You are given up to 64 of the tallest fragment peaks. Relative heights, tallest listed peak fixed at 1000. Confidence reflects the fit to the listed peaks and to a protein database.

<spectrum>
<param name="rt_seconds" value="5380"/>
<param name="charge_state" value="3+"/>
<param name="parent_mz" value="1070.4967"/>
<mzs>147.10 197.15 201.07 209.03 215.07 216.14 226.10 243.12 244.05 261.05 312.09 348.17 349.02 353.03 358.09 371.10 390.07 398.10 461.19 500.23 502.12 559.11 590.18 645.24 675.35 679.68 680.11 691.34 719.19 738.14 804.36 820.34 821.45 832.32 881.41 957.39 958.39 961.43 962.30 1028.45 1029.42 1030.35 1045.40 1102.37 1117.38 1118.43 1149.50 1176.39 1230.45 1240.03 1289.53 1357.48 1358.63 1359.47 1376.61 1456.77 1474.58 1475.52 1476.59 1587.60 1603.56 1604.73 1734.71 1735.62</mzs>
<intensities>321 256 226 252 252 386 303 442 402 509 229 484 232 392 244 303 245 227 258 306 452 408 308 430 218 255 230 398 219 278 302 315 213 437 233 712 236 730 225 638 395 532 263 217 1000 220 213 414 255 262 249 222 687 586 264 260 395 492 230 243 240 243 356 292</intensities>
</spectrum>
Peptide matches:
- KNSGDGC[Carbamidomethyl]LESQLSVFLDEIC[Carbamidomethyl]HETELSNK | very strong
Modifications: carbamidomethylation on C7 and carbamidomethylation on C20
Formula: C133H213N37O51S2
Calculated monoisotopic mass: 3208.4653 Da
Mass error: +0.9 ppm
Precursor neutral mass: 3208.468 Da
Order not fixed by the main ion series: K1-N2, S3-D5, E9-Q11, D17-E18
Peak labels: 147.10 is y1, 215.07 is a2, 243.12 is b2, 261.05 is y2, 312.09 is b3-H2O, 348.17 is y3, 461.19 is y4, 502.12 is b5, 559.11 is b6, 590.18 is y5, 645.24 is b12²⁺, 691.34 is y6, 719.19 is b7, 738.14 is b14²⁺ or y12²⁺, 820.34 is y7, 821.45 is y7+i, 832.32 is b8, 957.39 is y8, 958.39 is y8+i, 961.43 is b9 or y16²⁺, 1030.35 is b10-H2O, 1117.38 is y9, 1118.43 is y9+i, 1176.39 is b11, 1230.45 is y10, 1289.53 is b12, 1376.61 is b13, 1474.58 is y12, 1475.52 is b14 or b26²⁺, 1587.60 is y13, 1734.71 is y14, 1735.62 is y14+i

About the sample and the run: The proteins were cleaved with trypsin. The peptide ions were fragmented by HCD. Fragment tolerance: 0.5 m/z.